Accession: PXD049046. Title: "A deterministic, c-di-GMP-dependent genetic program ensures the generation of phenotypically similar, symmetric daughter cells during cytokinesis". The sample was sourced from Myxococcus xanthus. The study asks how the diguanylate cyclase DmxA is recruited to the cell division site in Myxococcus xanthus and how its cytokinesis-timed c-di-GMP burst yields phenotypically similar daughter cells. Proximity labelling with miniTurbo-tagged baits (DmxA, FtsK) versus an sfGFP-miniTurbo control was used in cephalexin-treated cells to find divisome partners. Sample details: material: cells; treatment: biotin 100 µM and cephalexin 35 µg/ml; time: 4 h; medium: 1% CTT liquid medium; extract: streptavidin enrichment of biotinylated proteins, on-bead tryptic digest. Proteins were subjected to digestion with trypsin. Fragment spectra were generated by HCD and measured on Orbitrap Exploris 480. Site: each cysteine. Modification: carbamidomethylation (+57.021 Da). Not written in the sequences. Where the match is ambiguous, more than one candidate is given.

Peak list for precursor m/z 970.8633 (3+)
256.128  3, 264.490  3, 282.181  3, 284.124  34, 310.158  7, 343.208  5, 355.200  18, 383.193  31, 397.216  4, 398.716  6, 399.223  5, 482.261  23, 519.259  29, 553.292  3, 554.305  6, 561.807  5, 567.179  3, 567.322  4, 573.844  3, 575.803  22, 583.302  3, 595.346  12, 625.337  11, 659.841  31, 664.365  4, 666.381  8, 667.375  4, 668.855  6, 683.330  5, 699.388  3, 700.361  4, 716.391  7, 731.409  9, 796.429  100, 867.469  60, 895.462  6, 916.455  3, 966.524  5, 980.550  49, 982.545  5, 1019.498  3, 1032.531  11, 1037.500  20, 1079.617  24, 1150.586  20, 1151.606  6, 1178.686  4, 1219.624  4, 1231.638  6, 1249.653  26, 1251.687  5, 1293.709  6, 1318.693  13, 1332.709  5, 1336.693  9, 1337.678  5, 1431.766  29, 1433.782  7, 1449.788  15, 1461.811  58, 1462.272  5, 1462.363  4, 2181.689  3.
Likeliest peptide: SPAVQAEK(+226.08)LVSIPADVVLAPQVEAPR [good, 85%] or something else [speculative, 15%]
Modified residues: biotinylation on K8
Elemental formula: C130H216N34O39S
Calculated mass: 2909.5685 Da
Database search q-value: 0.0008
Protein match: Phosphoribosyl transferase (HNV28_31810, A0A7Y4IP55)
Residues: 40-65
Taxon: Myxococcus xanthus
Observed mass: 2909.568 Da
Order taken from the database: S1-A3, Q5-E7, P13-A14, Q21-E23, A24-R26
Fragment annotation:
343.21	y3
699.39	y6
796.43	y7
398.72	y7++
867.47	y8
980.55	y9
1079.62	y10
1178.69	y11
1293.71	y12
1461.81	y14
731.41	y14++
256.13	b3
355.20	b4
683.33	b7
1037.50	b8
519.26	b8++
1150.59	b9
575.80	b9++
1249.65	b10
625.34	b10++
1336.69	b11
668.86	b11++
1449.79	b12
482.26	y9-NH3++
1019.50	b8-H2O
1231.64	b10-H2O
1318.69	b11-H2O
659.84	b11-H2O++
1431.77	b12-H2O
716.39	b12-H2O++
282.18	int IPA
284.12	int PAD
383.19	int PADV
595.35	int PADVVL